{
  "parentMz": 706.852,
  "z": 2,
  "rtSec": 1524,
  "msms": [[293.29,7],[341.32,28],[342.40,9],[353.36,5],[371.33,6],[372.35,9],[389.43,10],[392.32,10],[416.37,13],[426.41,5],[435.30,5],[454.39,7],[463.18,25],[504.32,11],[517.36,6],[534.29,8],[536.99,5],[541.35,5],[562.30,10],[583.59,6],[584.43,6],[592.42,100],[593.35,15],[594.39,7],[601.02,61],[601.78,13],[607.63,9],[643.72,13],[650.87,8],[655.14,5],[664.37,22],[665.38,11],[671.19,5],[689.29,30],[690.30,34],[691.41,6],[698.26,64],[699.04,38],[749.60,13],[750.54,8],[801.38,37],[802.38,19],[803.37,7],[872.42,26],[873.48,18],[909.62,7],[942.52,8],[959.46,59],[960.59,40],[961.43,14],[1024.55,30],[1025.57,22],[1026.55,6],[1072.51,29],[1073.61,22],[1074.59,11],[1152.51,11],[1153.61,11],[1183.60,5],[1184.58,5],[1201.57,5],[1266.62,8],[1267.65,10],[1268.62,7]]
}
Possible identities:
1. LVQISAHC(cam)DQNK, 0.99
Modifications: carbamidomethylation on C8 | Molecular formula: C58H97N19O20S | Calculated mass: 1411.6878 Da | Explained intensity: 57% | Taxon: Mus musculus | Observed mass: 1411.689 Da
Annotation:
341.32: b3
371.33: y3-H2O
389.43: y3
392.32: y6-H2O++
426.41: a4
454.39: b4
504.32: y4
536.99: y9++
541.35: b5
584.43: a6
601.02: y10++
664.37: y5
665.38: y5 iso1
698.26: parent-H2O++
749.60: b7
750.54: b7 iso1
801.38: y6
802.38: y6 iso1
872.42: y7
873.48: y7 iso1
909.62: b8
942.52: y8-NH3
959.46: y8
960.59: y8 iso1
1024.55: b9
1025.57: b9 iso1
1072.51: y9
1073.61: y9 iso1
1152.51: b10
1183.60: y10-NH3
1184.58: y10-NH3 iso1
1266.62: b11

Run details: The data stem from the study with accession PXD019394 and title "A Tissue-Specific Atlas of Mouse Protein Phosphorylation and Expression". Organism(s): Mus musculus. Proteins were proteolysed with trypsin. The spectra come from LTQ Orbitrap, and fragmentation was by CID. The fragment scans are low resolution (about ±0.5 m/z).